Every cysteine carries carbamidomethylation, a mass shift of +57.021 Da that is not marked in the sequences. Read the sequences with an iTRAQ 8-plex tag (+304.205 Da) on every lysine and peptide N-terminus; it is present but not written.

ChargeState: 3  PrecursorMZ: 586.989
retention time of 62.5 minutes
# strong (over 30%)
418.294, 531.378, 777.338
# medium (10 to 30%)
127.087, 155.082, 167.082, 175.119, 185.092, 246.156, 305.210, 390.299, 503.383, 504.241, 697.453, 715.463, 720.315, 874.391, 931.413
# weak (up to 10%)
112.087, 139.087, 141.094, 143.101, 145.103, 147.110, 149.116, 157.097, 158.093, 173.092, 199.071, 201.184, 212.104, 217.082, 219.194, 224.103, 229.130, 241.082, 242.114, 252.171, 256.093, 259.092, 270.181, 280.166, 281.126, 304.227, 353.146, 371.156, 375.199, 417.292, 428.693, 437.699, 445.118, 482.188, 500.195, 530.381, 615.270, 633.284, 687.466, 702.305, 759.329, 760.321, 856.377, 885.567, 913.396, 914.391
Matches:
  LLPSIGPGSEEEAR (0.99)
Mods: only the fixed ones | Calculated monoisotopic mass: 1757.9466 Da | Explained intensity: 90% | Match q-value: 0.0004 | Observed mass: 1757.945 Da
Peak labels: y(1) at 175.119; y(2) at 246.156; y(3) at 375.199; y(4) at 504.241; y(5) at 633.284; y(6) at 720.315; y(7) at 777.338; y(8) at 874.391; y(8) 2+ at 437.699; y(9) at 931.413; b(1) at 418.294; b(2) at 531.378; b(4) at 715.463; b(6) at 885.567; y(1)-NH3 at 158.093; y(2)-NH3 at 229.130; y(5)-H2O at 615.270; y(6)-H2O at 702.305; y(7)-H2O at 759.329; y(8)-H2O at 856.377; y(8)-H2O 2+ at 428.693; y(9)-H2O at 913.396; y(9)-NH3 at 914.391; b(4)-H2O at 697.453; a(1) at 390.299; a(2) at 503.383; a(4) at 687.466; GP-CO internal at 127.087; GP internal at 155.082; PS-CO internal at 157.097; PS-H2O internal at 167.082; PS internal at 185.092; SE-H2O internal at 199.071; GPG internal at 212.104; SE internal at 217.082; PGS-H2O internal at 224.103; EE-H2O internal at 241.082; PGS internal at 242.114; EE internal at 259.092; PGSE internal at 371.156; PGSEE internal at 500.195; imm R-NH3 at 112.087; intact tag at 305.210; y(7)-H2O iso1 at 760.321

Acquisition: Species sampled: Rattus rattus. The sample: material: INS-1E insulinoma cells; strain: INS-1E. Peptides were produced with trypsin as the protease. The peptide ions were fragmented by HCD; the mass spectrometer was LTQ Orbitrap Velos.